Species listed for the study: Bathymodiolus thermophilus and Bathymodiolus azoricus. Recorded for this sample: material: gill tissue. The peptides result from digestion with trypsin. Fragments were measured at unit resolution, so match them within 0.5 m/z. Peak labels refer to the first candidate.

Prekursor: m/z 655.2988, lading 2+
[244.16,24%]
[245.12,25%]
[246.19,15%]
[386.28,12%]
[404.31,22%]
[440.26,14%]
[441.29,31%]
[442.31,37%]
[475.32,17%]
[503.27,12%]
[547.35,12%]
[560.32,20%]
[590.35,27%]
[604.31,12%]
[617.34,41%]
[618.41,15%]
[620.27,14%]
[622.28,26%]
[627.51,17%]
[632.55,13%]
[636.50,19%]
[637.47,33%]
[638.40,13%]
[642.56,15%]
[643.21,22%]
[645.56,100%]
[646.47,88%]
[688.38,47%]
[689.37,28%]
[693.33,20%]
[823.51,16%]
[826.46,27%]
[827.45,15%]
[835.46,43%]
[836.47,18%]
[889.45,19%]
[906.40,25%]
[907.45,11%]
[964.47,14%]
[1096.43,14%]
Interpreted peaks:
ion	m/z
y3	404.31
y4	503.27
y5	617.34
y6	688.38
y7	835.46
y8	964.47
y9++	547.35
b4	475.32
b5	622.28
b6	693.33
b8	906.40
y3-H2O	386.28
b5-H2O	604.31
b8-NH3	889.45
y5 iso1	618.41
y7 iso1	836.47
b8 iso1	907.45
Best match: DTEEFANVEQK 99%
Modifications: none
Formula: C55H84N14O23
Error: -0.3 ppm
Intensity explained: 37%
Cleavages seen: 7 of 10
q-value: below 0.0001
Stretches of unproven order: D1-T2, E9-K11